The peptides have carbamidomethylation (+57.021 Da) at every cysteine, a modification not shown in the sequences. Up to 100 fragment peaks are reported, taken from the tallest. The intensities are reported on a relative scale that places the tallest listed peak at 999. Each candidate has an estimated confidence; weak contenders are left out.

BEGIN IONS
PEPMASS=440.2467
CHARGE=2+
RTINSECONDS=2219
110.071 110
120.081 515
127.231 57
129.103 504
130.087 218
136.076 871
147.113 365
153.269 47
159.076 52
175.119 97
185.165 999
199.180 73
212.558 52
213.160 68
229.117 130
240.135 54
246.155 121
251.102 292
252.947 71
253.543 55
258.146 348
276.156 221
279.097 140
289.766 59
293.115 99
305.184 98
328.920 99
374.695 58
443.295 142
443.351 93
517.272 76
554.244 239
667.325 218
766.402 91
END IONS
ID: LVIDYEK (high, 99%)
Modified residues: none
Theoretical neutral mass: 878.4749 Da
Mass error: +4.4 ppm
Share of listed intensity explained: 72%
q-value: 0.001
Order not fixed by the main ion series: D4-Y5
Peak labels: 129.103 is y1-H2O, 130.087 is y1-NH3, 136.076 is Imm-Y, 147.113 is y1, 185.165 is a2, 213.160 is b2, 229.117 is internal-ID, 251.102 is internal-DY-CO, 258.146 is y2-H2O, 276.156 is y2, 279.097 is internal-DY, 293.115 is internal-YE, 374.695 is y6-H2O++, 554.244 is y4, 667.325 is y5, 766.402 is y6

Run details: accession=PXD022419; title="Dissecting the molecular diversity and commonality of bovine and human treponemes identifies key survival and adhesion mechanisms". Sample conditions: material: cell pellet. Enzymatic digestion was performed using trypsin. The instrument used was Q Exactive.